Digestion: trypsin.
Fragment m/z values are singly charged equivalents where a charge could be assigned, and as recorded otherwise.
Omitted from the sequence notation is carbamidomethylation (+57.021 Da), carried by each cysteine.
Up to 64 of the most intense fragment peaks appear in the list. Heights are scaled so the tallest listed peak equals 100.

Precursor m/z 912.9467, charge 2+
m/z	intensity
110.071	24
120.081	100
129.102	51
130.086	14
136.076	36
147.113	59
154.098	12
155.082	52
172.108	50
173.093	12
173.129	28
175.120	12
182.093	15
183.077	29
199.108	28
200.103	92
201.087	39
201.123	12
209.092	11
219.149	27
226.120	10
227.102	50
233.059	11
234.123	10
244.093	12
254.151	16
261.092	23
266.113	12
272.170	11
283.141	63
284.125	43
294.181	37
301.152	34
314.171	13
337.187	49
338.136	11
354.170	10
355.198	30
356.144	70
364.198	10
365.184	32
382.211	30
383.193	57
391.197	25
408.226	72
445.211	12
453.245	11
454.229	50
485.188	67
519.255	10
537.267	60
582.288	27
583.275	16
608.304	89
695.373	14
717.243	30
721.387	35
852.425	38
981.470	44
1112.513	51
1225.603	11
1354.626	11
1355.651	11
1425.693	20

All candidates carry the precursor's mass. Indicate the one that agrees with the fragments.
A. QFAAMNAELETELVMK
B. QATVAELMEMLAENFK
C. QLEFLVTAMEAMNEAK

It is B, QATVAELMEMLAENFK.

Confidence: 99%
Fragment annotation:
- 120.081: imm. F
- 129.102: y1-H2O
- 130.086: y1-NH3
- 147.113: y1
- 155.082: internal AT-H2O
- 172.108: a2
- 173.093: internal AT
- 173.129: internal TV-CO
- 182.093: b2-H2O
- 183.077: b2-NH3
- 200.103: b2
- 201.087: internal AE
- 201.123: internal TV
- 244.093: internal EN
- 261.092: internal ME
- 283.141: b3-H2O
- 284.125: b3-NH3
- 294.181: y2
- 301.152: b3
- 314.171: internal AEL
- 382.211: b4-H2O
- 383.193: b4-NH3
- 391.197: y3-NH3
- 408.226: y3
- 445.211: internal AELM
- 453.245: b5-H2O
- 454.229: b5-NH3
- 519.255: y4-H2O
- 537.267: y4
- 582.288: b6-H2O
- 583.275: b6-NH3
- 608.304: y5
- 695.373: b7-H2O
- 721.387: y6
- 852.425: y7
- 981.470: y8
- 1112.513: y9
- 1225.603: y10
- 1354.626: y11